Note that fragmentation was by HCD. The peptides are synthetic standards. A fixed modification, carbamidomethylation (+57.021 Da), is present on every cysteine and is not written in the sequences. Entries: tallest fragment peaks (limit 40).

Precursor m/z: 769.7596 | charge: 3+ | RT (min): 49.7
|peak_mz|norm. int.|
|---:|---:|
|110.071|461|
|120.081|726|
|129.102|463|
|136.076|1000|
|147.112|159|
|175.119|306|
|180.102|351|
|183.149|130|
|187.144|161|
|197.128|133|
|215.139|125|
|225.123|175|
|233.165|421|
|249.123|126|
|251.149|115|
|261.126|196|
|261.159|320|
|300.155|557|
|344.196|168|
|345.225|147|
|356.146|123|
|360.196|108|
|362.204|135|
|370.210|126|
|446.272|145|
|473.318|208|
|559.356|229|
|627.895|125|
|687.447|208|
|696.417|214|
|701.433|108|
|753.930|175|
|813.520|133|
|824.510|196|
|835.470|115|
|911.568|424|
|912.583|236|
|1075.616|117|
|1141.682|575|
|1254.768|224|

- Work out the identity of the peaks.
  * 110.071 = immonium H
* 120.081 = immonium F
* 136.076 = immonium Y
* 175.119 = y1
* 187.144 = TL-28 internal
* 197.128 = TL-18 internal
* 215.139 = TL internal
* 233.165 = a2
* 249.123 = FT internal
* 251.149 = HL internal
* 261.159 = b2
* 344.196 = b3-18
* 345.225 = y3
* 362.204 = b3
* 446.272 = y4
* 559.356 = y5
* 687.447 = y6
* 696.417 = y12(2+)
* 753.930 = y13(2+)
* 824.510 = y7
* 835.470 = y14(2+)
* 1141.682 = y10
* 1254.768 = y11

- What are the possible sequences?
  IFTLYYDHLGFLHKLTLGR (99%)